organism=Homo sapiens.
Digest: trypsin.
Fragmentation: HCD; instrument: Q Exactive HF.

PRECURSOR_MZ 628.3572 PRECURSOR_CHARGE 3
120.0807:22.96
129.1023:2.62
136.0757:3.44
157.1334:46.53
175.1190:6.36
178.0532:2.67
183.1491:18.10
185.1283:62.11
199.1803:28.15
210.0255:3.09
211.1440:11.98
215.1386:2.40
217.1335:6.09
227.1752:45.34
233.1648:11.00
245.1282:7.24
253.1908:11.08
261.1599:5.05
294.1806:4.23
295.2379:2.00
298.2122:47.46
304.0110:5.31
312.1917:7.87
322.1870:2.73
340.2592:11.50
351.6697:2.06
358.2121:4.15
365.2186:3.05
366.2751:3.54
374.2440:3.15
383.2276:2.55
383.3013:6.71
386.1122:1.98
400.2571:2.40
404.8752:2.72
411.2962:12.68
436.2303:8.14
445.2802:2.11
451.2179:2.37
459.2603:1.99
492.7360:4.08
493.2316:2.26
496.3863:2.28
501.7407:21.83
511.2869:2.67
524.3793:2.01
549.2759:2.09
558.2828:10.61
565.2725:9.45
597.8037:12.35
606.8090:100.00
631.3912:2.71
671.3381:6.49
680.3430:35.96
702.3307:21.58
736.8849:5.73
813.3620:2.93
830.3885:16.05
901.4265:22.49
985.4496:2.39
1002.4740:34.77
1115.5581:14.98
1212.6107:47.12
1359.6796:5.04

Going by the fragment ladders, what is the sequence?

The precursor appears at m/z 628.3572 with charge 3+; its neutral mass is 1882.050 Da.

From the C-terminus, the y series, with water plus one proton (19.018) as its origin:
y1 175.1190: +156.1012 = R
y2 322.1870: +147.0680 = F
y3 436.2303: +114.0433 = N
y4 565.2725: +129.0422 = E
y5 702.3307: +137.0582 = H
y6 830.3885: +128.0578 = Q
y7 901.4265: +71.0380 = A
y8 1002.4740: +101.0475 = T
y9 1115.5581: +113.0841 = L/I
y10 1212.6107: +97.0526 = P
y11 1359.6796: +147.0689 = F
The gap from the last y ion to the whole peptide (MH+) is 523.38, which corresponds to a gap, not read here

b-ion series, N-terminus onward, starting at 1.007 (a proton):
b2 185.1283: +184.1210 = a gap that may be A + L/I (this step gives no order)
b3 298.2122: +113.0839 = L/I
b4 411.2962: +113.0840 = L/I
b5 524.3793: +113.0831 = L/I

Putting the steps together: [184.1210]LLLFPLTAQHENFR. This is not a full sequence. L = Leu or Ile.

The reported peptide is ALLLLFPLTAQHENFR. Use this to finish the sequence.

AL accounts for the 184.1210 gap (calc. 184.121).
The whole peptide comes to 1882.047 Da, against 1882.050 measured.

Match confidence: 0.99
Annotated peaks: 120.0807: imm F | 157.1334: a2 | 175.1190: y1 | 183.1491: internal PL-CO | 185.1283: b2 | 199.1803: internal LL-CO | 211.1440: internal PL | 215.1386: internal LT | 217.1335: internal FP-CO | 227.1752: internal LL | 233.1648: internal LF-CO | 245.1282: internal FP | 261.1599: internal LF | 294.1806: internal PLT-H2O | 298.2122: b3 | 312.1917: internal PLT | 322.1870: y2 | 340.2592: internal LLL | 351.6697: y5++ | 358.2121: internal LFP | 374.2440: internal LLF | 383.2276: internal PLTA | 383.3013: a4 | 411.2962: b4 | 436.2303: y3 | 451.2179: y7++ | 459.2603: internal FPLT | 492.7360: y8-H2O++ | 493.2316: y8-NH3++ | 496.3863: a5 | 501.7407: y8++ | 511.2869: internal PLTAQ | 524.3793: b5 | 549.2759: y9-H2O++ | 558.2828: y9++ | 565.2725: y4 | 597.8037: y10-H2O++ | 606.8090: y10++ | 671.3381: y11-H2O++ | 680.3430: y11++ | 702.3307: y5 | 736.8849: y12++ | 813.3620: y6-NH3 | 830.3885: y6 | 901.4265: y7 | 985.4496: y8-NH3 | 1002.4740: y8 | 1115.5581: y9 | 1212.6107: y10 | 1359.6796: y11